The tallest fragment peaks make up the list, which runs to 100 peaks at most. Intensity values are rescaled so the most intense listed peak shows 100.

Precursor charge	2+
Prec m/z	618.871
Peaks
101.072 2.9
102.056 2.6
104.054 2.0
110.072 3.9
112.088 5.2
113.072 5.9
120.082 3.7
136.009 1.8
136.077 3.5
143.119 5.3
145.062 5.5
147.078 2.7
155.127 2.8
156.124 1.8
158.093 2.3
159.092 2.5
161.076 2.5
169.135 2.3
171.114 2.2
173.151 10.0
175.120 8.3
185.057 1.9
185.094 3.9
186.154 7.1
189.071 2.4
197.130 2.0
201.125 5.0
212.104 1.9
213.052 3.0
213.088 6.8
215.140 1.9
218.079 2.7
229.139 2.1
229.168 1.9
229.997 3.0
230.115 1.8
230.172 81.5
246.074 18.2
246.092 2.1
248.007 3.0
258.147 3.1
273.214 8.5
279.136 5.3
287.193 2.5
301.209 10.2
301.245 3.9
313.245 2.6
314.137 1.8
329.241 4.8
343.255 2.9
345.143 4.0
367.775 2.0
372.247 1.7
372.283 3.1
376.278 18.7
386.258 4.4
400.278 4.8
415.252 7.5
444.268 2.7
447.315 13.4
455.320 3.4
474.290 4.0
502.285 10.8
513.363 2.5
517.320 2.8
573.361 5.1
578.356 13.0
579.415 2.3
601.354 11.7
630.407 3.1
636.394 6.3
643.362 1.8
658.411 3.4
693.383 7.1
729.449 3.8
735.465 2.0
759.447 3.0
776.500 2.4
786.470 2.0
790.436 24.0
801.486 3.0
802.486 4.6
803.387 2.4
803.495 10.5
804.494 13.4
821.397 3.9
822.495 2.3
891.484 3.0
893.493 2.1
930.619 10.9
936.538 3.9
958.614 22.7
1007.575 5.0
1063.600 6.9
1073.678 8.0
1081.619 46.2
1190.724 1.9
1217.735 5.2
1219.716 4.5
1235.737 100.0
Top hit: [TMT6plex]-ANSVK[TMT6plex]PY [0.95]
Formula: C51[13C]8H95N11[15N]2O15
Monoisotopic mass: 1235.7280 Da
Protein match: Probable extra-cytoplasmic solute receptor (H16_A0198, Q0KF71)
Order taken from the database: P6-Y7
Peak identities: {"imm(Y)": 136.077, "tag ion": 230.172, "a1": 273.214, "y2": 279.136, "b1": 301.209, "b2": 415.252, "a3": 474.290, "b3": 502.285, "a4": 573.361, "b4": 601.354, "y3": 636.394, "y4": 735.465, "y5-H2O": 804.494, "y5": 822.495, "a5": 930.619, "y6": 936.538, "b5": 958.614}

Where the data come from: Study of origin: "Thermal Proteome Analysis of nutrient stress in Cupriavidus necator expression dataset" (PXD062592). The sample was taken from Cupriavidus necator H16. Conditions of this sample: strain: H16; material: cells. Digest: trypsin. Acquisition was done on Q Exactive. Fragment m/z values are singly charged equivalents where a charge could be assigned, and as recorded otherwise.